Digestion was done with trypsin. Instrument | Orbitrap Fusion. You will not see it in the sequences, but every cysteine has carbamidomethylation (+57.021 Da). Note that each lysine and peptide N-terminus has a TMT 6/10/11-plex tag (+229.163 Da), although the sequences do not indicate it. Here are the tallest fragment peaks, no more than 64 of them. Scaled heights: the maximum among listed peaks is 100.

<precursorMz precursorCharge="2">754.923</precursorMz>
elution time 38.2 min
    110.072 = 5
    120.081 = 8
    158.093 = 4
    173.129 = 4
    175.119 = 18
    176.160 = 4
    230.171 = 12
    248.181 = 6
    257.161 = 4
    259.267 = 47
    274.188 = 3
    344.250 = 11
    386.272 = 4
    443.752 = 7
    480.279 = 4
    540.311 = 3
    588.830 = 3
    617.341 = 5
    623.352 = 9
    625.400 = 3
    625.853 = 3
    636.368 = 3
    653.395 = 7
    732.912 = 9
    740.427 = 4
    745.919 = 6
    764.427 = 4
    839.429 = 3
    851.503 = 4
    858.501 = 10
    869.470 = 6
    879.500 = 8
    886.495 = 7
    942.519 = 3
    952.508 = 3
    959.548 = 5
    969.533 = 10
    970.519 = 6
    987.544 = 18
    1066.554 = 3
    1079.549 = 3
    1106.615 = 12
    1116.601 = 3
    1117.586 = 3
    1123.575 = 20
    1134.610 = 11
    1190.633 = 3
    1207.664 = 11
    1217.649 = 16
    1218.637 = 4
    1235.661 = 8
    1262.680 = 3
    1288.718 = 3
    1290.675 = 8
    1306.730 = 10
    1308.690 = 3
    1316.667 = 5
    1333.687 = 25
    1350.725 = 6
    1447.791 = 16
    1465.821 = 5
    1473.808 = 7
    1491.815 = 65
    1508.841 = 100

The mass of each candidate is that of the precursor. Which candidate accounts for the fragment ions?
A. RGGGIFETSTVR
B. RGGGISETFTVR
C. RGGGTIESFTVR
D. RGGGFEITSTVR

Pick B, RGGGISETFTVR. b and y ions matched to peaks: 9 for A, 13 for B, 9 for C and 8 for D.

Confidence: 0.99
Fragment annotation:
120.081	immonium F
158.093	y1-NH3
175.119	y1
230.171	cleaved tag
257.161	y2-NH3
274.188	y2
386.272	b1
443.752	b7^2+
540.311	b4-NH3
623.352	y5
653.395	b5-NH3
740.427	b6-NH3
745.919	precursor-H2O^2+
839.429	y7
858.501	a7
869.470	b7-NH3
886.495	b7
952.508	y8
959.548	a8
969.533	b8-H2O
970.519	b8-NH3
987.544	b8
1066.554	y10
1106.615	a9
1116.601	b9-H2O
1117.586	b9-NH3
1123.575	y11
1134.610	b9
1207.664	a10
1217.649	b10-H2O
1218.637	b10-NH3
1235.661	b10
1508.841	precursor